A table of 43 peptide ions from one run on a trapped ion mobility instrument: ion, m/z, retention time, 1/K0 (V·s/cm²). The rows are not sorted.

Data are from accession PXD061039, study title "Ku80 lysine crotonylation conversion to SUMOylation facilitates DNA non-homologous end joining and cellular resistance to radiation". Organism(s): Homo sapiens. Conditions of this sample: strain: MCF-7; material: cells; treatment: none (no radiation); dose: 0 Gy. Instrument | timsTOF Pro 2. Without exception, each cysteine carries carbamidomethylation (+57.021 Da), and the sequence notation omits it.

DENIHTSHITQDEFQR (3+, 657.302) RT 14.1 min; 1/K0 = 0.838
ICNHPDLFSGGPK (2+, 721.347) RT 18.5 min; 1/K0 = 1.017
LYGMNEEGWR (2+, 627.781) RT 32.0 min; 1/K0 = 0.917
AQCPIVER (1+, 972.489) RT 7.2 min; 1/K0 = 1.104
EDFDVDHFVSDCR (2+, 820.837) RT 38.7 min; 1/K0 = 1.057
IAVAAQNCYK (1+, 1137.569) RT 9.4 min; 1/K0 = 0.807
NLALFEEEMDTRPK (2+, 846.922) RT 41.9 min; 1/K0 = 1.142
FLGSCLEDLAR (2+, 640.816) RT 50.2 min; 1/K0 = 0.984
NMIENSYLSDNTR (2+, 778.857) RT 28.0 min; 1/K0 = 1.033
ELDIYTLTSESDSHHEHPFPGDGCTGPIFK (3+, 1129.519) RT 56.2 min; 1/K0 = 1.142
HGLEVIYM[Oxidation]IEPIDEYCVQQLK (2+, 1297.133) RT 67.1 min; 1/K0 = 1.331
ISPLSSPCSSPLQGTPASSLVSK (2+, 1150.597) RT 53.7 min; 1/K0 = 1.262
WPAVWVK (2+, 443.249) RT 42.0 min; 1/K0 = 0.799
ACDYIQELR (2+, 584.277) RT 26.9 min; 1/K0 = 0.934
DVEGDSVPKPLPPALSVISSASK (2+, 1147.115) RT 58.7 min; 1/K0 = 1.272
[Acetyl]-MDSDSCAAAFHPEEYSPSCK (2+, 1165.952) RT 39.7 min; 1/K0 = 1.243
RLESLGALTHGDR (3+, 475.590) RT 14.0 min; 1/K0 = 0.826
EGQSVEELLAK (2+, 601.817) RT 65.1 min; 1/K0 = 0.904
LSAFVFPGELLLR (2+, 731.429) RT 82.3 min; 1/K0 = 1.035
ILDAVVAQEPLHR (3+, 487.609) RT 33.3 min; 1/K0 = 0.846
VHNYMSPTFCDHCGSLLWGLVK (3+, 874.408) RT 60.7 min; 1/K0 = 0.982
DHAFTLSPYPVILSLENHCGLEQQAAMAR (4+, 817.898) RT 76.1 min; 1/K0 = 1.048
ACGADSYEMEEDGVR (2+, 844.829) RT 17.9 min; 1/K0 = 1.044
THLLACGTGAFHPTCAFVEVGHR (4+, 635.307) RT 36.0 min; 1/K0 = 0.929
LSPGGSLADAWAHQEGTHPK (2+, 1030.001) RT 26.4 min; 1/K0 = 1.285
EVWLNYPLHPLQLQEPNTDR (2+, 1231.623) RT 64.1 min; 1/K0 = 1.329
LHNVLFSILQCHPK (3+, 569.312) RT 46.9 min; 1/K0 = 0.842
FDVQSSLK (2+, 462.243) RT 20.8 min; 1/K0 = 0.840
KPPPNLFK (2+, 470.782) RT 8.7 min; 1/K0 = 0.825
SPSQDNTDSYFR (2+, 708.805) RT 14.2 min; 1/K0 = 0.973
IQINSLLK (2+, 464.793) RT 29.7 min; 1/K0 = 0.825
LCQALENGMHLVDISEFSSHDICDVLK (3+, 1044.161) RT 75.7 min; 1/K0 = 1.226
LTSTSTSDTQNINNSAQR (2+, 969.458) RT 7.4 min; 1/K0 = 1.122
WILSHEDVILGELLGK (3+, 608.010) RT 78.6 min; 1/K0 = 0.901
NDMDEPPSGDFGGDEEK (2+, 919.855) RT 22.3 min; 1/K0 = 1.079
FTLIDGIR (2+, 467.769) RT 45.6 min; 1/K0 = 0.861
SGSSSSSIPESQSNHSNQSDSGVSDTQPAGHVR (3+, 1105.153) RT 7.4 min; 1/K0 = 1.117
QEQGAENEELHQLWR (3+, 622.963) RT 28.8 min; 1/K0 = 0.899
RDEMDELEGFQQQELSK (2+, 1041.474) RT 40.6 min; 1/K0 = 1.170
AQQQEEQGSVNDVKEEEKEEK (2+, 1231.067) RT 6.1 min; 1/K0 = 1.223
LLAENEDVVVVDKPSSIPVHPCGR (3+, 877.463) RT 40.1 min; 1/K0 = 1.074
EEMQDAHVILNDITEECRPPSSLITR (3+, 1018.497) RT 59.6 min; 1/K0 = 1.133
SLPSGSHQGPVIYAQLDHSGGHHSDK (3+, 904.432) RT 13.3 min; 1/K0 = 1.100